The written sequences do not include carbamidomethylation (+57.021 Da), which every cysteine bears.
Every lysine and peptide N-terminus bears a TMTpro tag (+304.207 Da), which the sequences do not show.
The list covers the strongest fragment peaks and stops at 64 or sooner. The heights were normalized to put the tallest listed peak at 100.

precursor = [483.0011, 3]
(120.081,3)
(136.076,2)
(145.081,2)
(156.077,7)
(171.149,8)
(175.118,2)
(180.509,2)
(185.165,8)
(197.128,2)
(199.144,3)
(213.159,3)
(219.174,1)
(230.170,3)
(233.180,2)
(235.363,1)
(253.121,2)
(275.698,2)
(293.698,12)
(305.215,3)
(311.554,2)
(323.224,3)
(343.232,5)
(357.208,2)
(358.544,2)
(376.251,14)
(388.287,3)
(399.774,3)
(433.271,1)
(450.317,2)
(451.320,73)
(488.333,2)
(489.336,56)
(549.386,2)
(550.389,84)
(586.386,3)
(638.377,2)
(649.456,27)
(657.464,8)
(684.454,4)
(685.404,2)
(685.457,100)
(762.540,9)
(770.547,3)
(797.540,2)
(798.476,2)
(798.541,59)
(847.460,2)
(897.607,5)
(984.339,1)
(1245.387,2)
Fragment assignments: 451.32 y1 +K, 550.39 y2 +V, 275.70 y2^2+, 649.46 y3 +V, 762.54 y4 +L, 376.25 b1 +A, 489.34 b2 +L, 586.39 b3 +P, 685.46 b4 +V, 798.54 b5 +L, 897.61 b6 +V, 657.46 a4, 770.55 a5, 171.15 int VV-CO, 185.17 int VL-CO, 197.13 int PV, 199.14 int VV, 213.16 int VL, 305.22 cleaved tag
Putative IDs:
  ALPVLVVK (near certain)
Mods: only the fixed ones | Molecular formula: C57[13C]14H125N11[15N]4O15 | Calculated monoisotopic mass: 1445.9831 Da | Error: -1.1 ppm | Bonds covered: 7 of 7 | Source protein: Tuberin (Tsc2, Q61037) | Location: 822-829 | Organism: Mus musculus | Precursor neutral mass: 1445.981 Da | Order taken from the database: none

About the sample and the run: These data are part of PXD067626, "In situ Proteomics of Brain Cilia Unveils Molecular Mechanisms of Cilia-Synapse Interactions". Sampled organism(s): Mus musculus. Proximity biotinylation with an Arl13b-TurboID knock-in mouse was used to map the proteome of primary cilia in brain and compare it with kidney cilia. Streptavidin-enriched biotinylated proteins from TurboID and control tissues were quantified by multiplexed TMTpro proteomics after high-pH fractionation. Sample details: extract: streptavidin-enriched biotinylated proteins; fraction: fraction 11. The protease here was trypsin. Method used for fragmentation: HCD.